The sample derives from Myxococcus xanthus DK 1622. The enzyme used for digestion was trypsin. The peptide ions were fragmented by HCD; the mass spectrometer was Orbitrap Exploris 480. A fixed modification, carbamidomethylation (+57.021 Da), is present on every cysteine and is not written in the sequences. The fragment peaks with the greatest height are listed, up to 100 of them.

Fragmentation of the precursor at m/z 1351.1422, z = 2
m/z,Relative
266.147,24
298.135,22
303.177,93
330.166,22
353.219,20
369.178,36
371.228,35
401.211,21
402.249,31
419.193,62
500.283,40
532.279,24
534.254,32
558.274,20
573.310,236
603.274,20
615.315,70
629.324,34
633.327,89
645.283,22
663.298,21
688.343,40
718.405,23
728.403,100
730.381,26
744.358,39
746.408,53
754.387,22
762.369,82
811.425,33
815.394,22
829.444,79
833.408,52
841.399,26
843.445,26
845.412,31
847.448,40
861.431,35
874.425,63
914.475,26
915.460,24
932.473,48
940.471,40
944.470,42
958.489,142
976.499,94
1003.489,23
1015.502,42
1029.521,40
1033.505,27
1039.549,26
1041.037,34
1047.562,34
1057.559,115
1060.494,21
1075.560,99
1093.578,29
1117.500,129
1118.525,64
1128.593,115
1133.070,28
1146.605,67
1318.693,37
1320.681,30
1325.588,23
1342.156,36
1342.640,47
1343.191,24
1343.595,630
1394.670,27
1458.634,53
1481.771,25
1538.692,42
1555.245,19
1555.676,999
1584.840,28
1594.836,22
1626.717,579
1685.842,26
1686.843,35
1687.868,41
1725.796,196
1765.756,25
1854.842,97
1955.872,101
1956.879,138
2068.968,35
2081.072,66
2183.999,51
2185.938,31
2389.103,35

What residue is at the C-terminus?
It is arginine (R).

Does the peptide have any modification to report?
No.

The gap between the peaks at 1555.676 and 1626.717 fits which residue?
The step is 71.041; alanine (A) has residue mass 71.037 and matches it.

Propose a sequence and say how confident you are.
TIVGFDLTEVAPDPEGGEWDGNVGAR
Confidence in the match: 99%

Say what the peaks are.
303.18,y3
402.25,y4
573.31,y6
688.34,y7
874.43,y8
1060.49,y10
1117.50,y11
1343.60,y13
1458.63,y14
1555.68,y15
1626.72,y16
1725.80,y17
1854.84,y18
1955.87,y19
2068.97,y20
2184.00,y21
371.23,b4
633.33,b6
746.41,b7
847.45,b8
976.50,b9
1075.56,b10
1146.61,b11
1325.59,y13-H2O
663.30,y13-H2O²⁺
353.22,b4-H2O
500.28,b5-H2O
615.32,b6-H2O
728.40,b7-H2O
829.44,b8-H2O
958.49,b9-H2O
1057.56,b10-H2O
1128.59,b11-H2O
1342.16,parent-H2O²⁺
1342.64,parent-NH3²⁺
330.17,int(DLT)
419.19,int(VGFD)
1956.88,y19 iso1